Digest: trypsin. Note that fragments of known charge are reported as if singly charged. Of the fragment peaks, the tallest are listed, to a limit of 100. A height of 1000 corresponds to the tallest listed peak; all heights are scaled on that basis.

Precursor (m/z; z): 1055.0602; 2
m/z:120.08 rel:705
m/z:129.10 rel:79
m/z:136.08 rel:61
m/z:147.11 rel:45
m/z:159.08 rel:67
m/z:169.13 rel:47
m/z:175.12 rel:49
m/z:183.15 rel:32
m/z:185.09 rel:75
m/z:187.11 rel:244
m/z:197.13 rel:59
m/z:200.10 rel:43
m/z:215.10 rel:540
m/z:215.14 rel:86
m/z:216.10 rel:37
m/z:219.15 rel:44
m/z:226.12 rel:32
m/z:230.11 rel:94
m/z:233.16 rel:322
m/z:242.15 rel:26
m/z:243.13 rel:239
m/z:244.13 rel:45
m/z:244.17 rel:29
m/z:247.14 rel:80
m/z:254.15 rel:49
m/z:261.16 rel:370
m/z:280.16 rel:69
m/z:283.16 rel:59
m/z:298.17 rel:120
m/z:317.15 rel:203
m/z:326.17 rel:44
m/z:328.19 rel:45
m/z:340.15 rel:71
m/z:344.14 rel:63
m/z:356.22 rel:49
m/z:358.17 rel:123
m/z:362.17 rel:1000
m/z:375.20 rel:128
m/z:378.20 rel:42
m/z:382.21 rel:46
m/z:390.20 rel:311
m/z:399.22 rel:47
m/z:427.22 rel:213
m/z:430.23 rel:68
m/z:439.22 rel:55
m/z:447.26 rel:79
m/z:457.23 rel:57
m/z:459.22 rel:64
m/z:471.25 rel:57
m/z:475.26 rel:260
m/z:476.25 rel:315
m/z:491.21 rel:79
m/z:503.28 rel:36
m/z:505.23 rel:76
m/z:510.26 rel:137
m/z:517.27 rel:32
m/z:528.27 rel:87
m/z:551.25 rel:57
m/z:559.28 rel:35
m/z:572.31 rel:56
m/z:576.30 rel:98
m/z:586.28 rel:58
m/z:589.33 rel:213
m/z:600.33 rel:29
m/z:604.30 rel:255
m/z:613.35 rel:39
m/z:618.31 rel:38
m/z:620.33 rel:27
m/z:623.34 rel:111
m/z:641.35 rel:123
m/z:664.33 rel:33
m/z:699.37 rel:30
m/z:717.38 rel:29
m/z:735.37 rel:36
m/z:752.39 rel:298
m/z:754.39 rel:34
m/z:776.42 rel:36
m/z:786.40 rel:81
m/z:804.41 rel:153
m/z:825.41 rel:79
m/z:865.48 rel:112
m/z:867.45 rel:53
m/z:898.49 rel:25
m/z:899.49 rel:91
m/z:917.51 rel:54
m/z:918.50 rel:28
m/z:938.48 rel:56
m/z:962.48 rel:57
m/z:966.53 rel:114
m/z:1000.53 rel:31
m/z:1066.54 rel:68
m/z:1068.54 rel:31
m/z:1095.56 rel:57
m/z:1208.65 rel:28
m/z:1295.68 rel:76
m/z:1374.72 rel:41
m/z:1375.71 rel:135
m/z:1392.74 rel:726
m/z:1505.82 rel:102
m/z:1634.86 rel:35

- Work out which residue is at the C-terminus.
  Lysine, i.e. K.

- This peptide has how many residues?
  The peptide is 18 residues long.

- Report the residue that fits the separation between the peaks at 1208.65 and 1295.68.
  Spacing 87.03 -> serine (S), residue mass 87.03.

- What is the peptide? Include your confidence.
  DVFIELPSLETLYLTNNK (99%)

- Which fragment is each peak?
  [(120.08, "imm(F)"), (129.10, "y1-18"), (136.08, "imm(Y)"), (147.11, "y1"), (185.09, "int(PS)"), (187.11, "a2"), (197.13, "int(TL-18)"), (215.10, "b2"), (215.14, "int(TL)"), (216.10, "b2 iso1"), (219.15, "int(VF-28)"), (243.13, "int(IE)"), (244.13, "y2-17"), (247.14, "int(VF)"), (261.16, "y2"), (280.16, "int(LPS-18)"), (298.17, "int(LPS)"), (356.22, "int(IEL)"), (362.17, "b3"), (375.20, "y3"), (378.20, "int(TLY)"), (390.20, "int(FIE)"), (427.22, "int(ELPS)"), (447.26, "a4"), (459.22, "y4-17"), (475.26, "b4"), (476.25, "y4"), (503.28, "int(FIEL)"), (528.27, "int(PSLET)"), (572.31, "y5-17"), (576.30, "a5"), (586.28, "b5-18"), (589.33, "y5"), (604.30, "b5"), (641.35, "int(PSLETL)"), (699.37, "b6-18"), (717.38, "b6"), (735.37, "y6-17"), (752.39, "y6"), (865.48, "y7"), (966.53, "y8"), (1095.56, "y9"), (1208.65, "y10"), (1295.68, "y11"), (1374.72, "y12-18"), (1375.71, "y12-17"), (1392.74, "y12"), (1505.82, "y13"), (1634.86, "y14")]

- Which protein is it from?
  SFRICE_023569 (SFRICE_023569, A0A2H1WC86, Spodoptera frugiperda), residues 323 to 340; the same sequence is also encoded elsewhere (other genes: 1).

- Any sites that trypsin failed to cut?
  No, none.